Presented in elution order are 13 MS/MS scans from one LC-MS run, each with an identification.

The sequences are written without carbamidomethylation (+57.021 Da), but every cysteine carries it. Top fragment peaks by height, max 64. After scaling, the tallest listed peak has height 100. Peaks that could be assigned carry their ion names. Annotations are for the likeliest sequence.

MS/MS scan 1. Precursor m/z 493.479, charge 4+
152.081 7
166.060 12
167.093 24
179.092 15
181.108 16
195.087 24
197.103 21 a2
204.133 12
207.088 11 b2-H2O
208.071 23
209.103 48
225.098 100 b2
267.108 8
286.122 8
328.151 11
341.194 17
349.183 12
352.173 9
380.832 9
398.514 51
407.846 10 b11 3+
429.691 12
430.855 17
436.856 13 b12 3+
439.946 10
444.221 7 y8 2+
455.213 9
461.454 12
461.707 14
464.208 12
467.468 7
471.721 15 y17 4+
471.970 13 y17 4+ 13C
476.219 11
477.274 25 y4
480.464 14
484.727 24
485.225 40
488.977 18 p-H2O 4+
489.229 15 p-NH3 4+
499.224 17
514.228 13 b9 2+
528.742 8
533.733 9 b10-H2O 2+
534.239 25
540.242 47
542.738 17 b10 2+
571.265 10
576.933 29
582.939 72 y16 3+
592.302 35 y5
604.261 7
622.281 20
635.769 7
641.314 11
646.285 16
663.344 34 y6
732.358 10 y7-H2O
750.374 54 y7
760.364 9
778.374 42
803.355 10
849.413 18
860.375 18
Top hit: SHHEDRAGHGHSADSSRK
Match confidence: 0.90
Formula: C77H119N33O29
Bonds covered: 8 of 17
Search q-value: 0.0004
Species: Homo sapiens
Precursor neutral mass: 1969.887 Da
Apparently also in the isolation window: HAHYHHGK (2+), giving 204.133: y2, 209.103: b2, 341.194: y3, 641.314: y5, 646.285: b5, 778.374: y6, 849.413: y7

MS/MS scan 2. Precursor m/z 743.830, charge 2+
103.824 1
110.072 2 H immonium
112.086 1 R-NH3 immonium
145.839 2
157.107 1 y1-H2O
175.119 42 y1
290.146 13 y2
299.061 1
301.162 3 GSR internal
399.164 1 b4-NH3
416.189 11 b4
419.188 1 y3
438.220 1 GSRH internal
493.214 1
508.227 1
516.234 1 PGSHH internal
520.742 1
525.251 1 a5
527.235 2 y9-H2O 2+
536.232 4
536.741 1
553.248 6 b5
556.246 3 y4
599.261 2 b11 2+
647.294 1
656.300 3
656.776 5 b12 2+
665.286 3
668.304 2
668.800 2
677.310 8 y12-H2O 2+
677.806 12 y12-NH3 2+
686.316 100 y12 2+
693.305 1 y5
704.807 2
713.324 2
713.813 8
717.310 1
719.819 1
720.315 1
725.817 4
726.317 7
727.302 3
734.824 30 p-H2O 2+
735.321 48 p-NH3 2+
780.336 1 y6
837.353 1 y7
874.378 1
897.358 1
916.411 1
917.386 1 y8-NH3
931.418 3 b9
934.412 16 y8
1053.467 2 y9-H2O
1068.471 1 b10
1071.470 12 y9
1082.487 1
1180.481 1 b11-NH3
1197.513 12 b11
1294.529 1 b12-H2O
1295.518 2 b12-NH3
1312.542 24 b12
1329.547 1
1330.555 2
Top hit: DGSRHPGSHHEDR
Match confidence: 0.99
Formula: C58H87N25O22
Bonds covered: 10 of 12
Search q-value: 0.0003
Species: Homo sapiens
Precursor neutral mass: 1485.645 Da

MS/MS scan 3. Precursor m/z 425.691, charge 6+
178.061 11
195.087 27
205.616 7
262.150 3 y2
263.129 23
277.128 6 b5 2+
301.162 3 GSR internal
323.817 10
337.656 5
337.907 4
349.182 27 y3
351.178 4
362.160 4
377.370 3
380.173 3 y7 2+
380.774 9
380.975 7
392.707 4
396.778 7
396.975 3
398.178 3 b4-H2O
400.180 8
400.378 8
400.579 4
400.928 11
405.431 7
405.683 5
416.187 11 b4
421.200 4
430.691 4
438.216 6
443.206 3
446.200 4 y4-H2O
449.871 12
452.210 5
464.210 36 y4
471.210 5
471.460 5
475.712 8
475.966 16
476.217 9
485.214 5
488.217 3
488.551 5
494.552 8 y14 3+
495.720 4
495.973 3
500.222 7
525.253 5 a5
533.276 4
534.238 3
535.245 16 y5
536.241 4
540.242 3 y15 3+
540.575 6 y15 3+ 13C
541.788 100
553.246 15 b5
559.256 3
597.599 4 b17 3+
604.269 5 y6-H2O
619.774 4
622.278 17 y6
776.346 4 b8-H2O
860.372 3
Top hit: DGSRHPGSHHEDRAGHGHSADSSR
Match confidence: 0.90
Formula: C99H149N43O38
Bonds covered: 10 of 23
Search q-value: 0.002
Species: Homo sapiens
Precursor neutral mass: 2548.102 Da

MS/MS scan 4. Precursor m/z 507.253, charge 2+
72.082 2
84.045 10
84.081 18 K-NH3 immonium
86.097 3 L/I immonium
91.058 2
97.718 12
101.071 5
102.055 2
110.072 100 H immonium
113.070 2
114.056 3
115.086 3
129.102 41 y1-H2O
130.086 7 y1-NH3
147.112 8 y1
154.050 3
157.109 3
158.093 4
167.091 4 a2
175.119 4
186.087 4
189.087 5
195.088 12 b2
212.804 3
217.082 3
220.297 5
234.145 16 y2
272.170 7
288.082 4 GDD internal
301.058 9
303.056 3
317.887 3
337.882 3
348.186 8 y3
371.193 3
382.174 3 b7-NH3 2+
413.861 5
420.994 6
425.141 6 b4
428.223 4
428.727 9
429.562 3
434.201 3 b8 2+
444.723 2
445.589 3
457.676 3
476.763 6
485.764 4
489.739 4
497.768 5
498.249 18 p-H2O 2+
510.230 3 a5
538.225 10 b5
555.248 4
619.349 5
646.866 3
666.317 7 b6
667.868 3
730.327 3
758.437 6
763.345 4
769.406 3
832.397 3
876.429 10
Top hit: HGDDLKNSK
Match confidence: 0.99
Formula: C41H68N14O16
Bonds covered: 6 of 8
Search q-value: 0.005
Species: Homo sapiens
Precursor neutral mass: 1012.491 Da

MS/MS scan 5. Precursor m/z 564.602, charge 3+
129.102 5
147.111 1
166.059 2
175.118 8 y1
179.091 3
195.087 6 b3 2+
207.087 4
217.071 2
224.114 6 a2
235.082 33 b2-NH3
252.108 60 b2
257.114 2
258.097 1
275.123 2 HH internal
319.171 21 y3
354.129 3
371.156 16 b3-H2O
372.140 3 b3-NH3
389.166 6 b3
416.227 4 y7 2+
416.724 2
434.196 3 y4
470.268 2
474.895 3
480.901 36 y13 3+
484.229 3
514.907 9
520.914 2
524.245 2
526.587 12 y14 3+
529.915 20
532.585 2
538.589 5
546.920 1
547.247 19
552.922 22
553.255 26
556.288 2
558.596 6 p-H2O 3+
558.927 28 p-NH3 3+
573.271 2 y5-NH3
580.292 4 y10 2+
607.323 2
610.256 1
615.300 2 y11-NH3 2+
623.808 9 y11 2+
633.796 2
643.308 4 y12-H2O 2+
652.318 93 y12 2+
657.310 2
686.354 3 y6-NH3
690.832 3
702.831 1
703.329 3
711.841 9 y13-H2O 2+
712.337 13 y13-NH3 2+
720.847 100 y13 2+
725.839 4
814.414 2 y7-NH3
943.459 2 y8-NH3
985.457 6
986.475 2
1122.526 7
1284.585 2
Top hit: NHHGSAQEQLRDGSR
Match confidence: 0.99
Formula: C66H106N28O25
Bonds covered: 9 of 14
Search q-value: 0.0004
Species: Homo sapiens
Precursor neutral mass: 1690.784 Da

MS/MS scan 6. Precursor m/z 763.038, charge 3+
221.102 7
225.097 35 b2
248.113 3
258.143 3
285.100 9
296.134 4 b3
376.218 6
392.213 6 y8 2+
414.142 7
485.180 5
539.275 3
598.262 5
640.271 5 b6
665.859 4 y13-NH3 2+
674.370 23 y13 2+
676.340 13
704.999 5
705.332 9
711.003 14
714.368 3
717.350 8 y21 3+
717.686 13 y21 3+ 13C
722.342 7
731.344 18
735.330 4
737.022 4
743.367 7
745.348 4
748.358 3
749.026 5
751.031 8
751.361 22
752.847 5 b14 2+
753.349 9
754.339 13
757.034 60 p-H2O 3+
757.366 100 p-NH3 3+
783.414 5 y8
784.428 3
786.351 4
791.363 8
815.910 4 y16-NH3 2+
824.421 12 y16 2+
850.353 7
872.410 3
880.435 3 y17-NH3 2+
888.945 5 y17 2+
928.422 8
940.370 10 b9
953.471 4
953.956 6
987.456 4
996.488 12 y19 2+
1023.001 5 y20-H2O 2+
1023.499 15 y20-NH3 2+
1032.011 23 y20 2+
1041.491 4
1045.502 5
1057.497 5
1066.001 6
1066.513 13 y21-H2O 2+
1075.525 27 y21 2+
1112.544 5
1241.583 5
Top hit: HSASQEGQDTIRGHPGPSRGGR
Match confidence: 0.90
Formula: C91H147N37O33
Bonds covered: 7 of 21
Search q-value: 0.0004
Species: Homo sapiens
Precursor neutral mass: 2286.092 Da

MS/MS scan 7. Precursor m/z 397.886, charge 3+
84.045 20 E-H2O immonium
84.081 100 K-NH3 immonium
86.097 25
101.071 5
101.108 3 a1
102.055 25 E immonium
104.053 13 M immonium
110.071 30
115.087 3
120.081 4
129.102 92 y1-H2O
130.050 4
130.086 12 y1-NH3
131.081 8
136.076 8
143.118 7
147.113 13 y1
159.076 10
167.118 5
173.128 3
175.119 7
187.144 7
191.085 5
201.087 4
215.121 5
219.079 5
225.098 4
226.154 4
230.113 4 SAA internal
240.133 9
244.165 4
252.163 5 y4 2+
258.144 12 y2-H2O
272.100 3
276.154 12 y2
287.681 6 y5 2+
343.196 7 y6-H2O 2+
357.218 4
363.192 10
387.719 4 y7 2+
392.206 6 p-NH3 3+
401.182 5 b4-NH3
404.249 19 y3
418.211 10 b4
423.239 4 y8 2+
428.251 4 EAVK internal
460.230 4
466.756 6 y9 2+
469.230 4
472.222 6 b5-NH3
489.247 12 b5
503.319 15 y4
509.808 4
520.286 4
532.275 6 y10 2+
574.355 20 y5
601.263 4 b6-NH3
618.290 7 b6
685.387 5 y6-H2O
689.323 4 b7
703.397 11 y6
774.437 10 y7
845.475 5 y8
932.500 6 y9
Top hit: KMSAAEAVKEK
Match confidence: 0.99
Formula: C50H90N14O17S
Bonds covered: 10 of 10
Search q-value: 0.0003
Species: Homo sapiens
Precursor neutral mass: 1190.636 Da

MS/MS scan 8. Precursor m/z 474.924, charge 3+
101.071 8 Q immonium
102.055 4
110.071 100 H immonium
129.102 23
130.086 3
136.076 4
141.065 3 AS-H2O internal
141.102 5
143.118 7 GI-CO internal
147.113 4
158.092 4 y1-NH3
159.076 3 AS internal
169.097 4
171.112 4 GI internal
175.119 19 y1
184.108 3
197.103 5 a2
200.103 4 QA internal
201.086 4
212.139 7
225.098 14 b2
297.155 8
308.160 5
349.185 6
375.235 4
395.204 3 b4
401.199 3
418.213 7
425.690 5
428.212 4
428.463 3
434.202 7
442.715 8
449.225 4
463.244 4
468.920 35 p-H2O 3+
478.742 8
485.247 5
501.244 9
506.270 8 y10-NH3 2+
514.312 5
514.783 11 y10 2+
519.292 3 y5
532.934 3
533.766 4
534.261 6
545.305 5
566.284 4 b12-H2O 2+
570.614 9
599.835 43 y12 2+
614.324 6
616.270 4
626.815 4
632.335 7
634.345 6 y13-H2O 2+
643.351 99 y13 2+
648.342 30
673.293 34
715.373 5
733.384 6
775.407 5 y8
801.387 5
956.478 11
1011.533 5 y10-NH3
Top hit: HSGIPRGQASSAVR
Match confidence: 0.90
Formula: C58H99N23O19
Bonds covered: 6 of 13
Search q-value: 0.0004
Species: Homo sapiens
Precursor neutral mass: 1421.750 Da

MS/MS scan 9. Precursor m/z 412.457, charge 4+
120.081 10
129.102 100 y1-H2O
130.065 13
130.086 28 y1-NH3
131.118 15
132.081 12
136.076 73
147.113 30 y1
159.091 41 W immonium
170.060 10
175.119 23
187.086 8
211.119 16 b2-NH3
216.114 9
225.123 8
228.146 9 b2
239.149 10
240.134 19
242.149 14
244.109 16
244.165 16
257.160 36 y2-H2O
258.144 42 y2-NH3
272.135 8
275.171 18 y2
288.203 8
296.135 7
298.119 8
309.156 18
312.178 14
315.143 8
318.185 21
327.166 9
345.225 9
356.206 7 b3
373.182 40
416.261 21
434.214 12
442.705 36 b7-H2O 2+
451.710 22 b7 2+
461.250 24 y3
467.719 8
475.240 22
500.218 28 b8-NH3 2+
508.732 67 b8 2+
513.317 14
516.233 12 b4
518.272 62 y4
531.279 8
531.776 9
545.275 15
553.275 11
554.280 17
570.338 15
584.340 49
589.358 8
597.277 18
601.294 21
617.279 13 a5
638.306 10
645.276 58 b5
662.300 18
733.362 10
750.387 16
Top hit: ARQCEKENLGWQK
Match confidence: 0.99
Formula: C69H111N23O22S
Bonds covered: 10 of 12
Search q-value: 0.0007
Species: Homo sapiens
Precursor neutral mass: 1645.799 Da

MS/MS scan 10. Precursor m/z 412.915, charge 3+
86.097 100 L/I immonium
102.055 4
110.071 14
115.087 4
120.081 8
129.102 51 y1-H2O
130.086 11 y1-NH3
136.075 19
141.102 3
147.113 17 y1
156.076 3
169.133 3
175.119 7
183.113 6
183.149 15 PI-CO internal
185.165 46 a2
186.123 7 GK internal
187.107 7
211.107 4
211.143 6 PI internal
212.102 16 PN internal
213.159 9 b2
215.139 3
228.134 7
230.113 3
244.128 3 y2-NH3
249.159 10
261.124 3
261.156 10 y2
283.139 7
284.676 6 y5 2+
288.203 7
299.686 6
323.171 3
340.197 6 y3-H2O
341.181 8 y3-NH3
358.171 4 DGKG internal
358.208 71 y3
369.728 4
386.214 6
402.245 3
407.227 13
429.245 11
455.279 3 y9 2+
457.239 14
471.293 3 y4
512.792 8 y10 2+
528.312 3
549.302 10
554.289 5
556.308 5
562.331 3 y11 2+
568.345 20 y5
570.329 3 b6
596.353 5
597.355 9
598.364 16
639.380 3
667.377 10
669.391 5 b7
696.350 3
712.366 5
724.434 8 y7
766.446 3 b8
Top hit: LVDGKGVPIPNK
Match confidence: 0.99
Formula: C56H97N15O16
Bonds covered: 10 of 11
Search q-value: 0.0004
Precursor neutral mass: 1235.723 Da

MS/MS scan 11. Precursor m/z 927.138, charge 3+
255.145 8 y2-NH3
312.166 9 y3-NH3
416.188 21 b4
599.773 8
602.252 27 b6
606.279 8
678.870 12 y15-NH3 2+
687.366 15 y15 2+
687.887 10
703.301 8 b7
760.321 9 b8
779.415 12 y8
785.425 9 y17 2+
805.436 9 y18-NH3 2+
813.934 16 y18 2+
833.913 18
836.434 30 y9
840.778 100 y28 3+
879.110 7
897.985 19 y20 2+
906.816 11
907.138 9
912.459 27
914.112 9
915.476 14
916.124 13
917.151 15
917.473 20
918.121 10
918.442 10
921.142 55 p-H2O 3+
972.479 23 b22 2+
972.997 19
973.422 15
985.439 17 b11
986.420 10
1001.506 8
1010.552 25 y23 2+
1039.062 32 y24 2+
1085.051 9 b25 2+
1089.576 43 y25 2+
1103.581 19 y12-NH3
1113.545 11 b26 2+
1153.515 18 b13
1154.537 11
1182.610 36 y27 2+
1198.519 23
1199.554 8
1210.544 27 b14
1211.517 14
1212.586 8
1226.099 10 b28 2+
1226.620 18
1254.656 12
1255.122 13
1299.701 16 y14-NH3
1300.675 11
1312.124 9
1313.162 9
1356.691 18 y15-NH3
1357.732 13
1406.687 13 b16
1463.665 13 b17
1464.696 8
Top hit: SGDRGETGPAGPAGPVGPVGARGPAGPQGPR
Match confidence: 0.90
Formula: C116H187N41O39
Bonds covered: 15 of 30
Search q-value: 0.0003
Species: Homo sapiens
Precursor neutral mass: 2778.392 Da

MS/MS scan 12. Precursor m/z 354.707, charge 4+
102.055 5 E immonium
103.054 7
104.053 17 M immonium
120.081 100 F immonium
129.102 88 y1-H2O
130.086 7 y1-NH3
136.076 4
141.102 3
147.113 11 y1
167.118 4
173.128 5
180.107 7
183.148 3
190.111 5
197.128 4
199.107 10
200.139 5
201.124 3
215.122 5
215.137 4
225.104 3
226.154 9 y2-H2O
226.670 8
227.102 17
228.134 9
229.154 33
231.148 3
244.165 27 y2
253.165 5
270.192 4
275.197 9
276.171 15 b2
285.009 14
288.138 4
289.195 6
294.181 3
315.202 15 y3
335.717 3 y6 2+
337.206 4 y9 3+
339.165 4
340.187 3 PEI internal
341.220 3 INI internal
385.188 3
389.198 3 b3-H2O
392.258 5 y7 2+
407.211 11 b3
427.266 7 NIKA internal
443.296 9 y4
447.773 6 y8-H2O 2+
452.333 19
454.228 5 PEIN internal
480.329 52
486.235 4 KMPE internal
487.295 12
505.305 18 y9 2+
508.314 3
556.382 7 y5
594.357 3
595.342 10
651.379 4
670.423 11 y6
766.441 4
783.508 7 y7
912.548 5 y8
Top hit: FKMPEINIKAPK
Match confidence: 0.99
Formula: C66H110N16O16S
Bonds covered: 10 of 11
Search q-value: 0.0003
Species: Homo sapiens
Precursor neutral mass: 1414.799 Da

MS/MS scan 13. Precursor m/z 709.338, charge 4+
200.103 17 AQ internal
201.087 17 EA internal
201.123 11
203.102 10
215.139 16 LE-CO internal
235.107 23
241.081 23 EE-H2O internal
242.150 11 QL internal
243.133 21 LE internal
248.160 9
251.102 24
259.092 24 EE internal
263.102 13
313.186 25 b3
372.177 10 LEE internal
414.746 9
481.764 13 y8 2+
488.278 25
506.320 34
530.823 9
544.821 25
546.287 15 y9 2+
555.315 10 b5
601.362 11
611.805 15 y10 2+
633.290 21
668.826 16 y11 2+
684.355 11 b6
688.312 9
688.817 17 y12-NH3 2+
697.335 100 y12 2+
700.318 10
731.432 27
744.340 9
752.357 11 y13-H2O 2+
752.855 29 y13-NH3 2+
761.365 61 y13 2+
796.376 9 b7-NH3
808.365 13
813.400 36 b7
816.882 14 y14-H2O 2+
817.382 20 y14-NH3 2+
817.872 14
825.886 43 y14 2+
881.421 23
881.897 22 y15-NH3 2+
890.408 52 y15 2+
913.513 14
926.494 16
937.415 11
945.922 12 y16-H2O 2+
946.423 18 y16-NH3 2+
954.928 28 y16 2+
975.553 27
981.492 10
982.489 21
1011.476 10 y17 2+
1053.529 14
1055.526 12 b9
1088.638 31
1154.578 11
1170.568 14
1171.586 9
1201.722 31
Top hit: IAQLEEELEEEQGNMEAMSDRVRK
Match confidence: 0.99
Formula: C115H192N34O45S2
Bonds covered: 13 of 23
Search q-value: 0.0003
Species: Homo sapiens
Precursor neutral mass: 2833.323 Da

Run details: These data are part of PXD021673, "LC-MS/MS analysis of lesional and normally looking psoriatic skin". Taxon: Homo sapiens. The sample: material: healthy skin; clinical group: healthy volunteer. Proteins were digested with trypsin. Peptides were fragmented with HCD and the spectra were recorded on Q Exactive.